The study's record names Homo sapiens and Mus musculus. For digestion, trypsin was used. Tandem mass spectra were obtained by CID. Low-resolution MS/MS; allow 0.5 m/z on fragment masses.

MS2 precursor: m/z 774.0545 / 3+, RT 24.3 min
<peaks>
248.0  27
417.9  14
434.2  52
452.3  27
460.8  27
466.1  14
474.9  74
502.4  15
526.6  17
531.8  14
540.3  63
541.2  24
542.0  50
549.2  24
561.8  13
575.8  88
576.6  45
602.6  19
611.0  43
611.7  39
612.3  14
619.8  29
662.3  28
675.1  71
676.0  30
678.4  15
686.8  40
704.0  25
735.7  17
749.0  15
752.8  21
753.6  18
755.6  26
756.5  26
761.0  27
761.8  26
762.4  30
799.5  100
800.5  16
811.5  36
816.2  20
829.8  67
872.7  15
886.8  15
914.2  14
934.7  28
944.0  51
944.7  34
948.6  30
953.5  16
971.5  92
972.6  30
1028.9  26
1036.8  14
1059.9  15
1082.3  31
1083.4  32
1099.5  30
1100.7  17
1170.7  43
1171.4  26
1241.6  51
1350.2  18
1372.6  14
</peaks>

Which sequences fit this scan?
(tmt)-NGLSPIHMAAQGDHLDC(cam)VR (0.99)

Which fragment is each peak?
799.5	y6
971.5	y8
575.8	b9²⁺
474.9	b7²⁺
829.8	b14²⁺
540.3	b8²⁺
434.2	y3
944.0	b16²⁺
1241.6	y11
1170.7	y10
686.8	y12²⁺
611.7	b10²⁺
811.5	b6
1099.5	y9
972.6	y8 M+1
948.6	b7
662.3	y5
761.8	b13²⁺
755.6	y13²⁺
704.0	b12²⁺
549.2	y4
602.6	b10-H2O²⁺
1100.7	y9 M+1
800.5	y6 M+1
953.5	y8-H2O
886.8	b15²⁺
1372.6	y12
612.3	y11-H2O²⁺

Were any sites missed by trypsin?
Missed sites: 0.

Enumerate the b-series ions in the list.
b6, b7, b8, b9, b10, b12, b13, b14, b15 and b16.

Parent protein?
Ankyrin-1 (ANK1, P16157, Homo sapiens), residues 304 to 322 (not unique: other genes encoding it, 1).

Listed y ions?
y3, y4, y5, y6, y8, y9, y10, y11, y12 and y13.